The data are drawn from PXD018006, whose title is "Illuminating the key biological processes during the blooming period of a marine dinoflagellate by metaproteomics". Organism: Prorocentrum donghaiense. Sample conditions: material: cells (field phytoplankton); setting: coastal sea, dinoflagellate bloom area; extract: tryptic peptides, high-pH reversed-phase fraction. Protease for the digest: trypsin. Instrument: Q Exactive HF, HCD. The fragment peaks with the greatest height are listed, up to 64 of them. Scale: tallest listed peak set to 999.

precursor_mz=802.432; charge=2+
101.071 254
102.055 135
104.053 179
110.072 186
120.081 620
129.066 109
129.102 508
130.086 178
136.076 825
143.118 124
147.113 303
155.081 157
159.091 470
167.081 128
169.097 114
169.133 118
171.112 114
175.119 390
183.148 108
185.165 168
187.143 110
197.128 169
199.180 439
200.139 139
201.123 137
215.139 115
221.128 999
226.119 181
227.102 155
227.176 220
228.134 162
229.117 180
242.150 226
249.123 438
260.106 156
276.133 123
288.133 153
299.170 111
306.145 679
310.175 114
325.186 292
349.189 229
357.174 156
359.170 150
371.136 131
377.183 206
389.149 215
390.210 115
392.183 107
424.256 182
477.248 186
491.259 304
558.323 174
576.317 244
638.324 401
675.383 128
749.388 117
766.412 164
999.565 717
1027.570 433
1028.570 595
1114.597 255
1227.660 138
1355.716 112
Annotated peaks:
- imm. Q, 101.07
- imm. M, 104.05
- imm. F, 120.08
- y1-H2O, 129.10
- y1-NH3, 130.09
- y1, 147.11
- y2-H2O, 200.14
- y2-NH3, 201.12
- a2, 221.13
- int(GAL), 242.15
- b2, 249.12
- int(FGA), 276.13
- b3-H2O, 288.13
- b3, 306.15
- int(PVQ), 325.19
- y3, 349.19
- int(GALD), 357.17
- b4-H2O, 359.17
- b4, 377.18
- int(PVQV), 424.26
- y4, 477.25
- y5, 576.32
- y6, 675.38
- y9, 999.57
- y10, 1114.60
- y11, 1227.66
- y13, 1355.72
Leading candidate: TFGALDPVQVVQMAK
Certainty: 0.99
Formula: C72H118N18O21S
Calculated monoisotopic mass: 1602.8440 Da
Explained intensity: 50%
Bond coverage: 10 of 14
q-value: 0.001
Peptide ends: one end was not made by the enzyme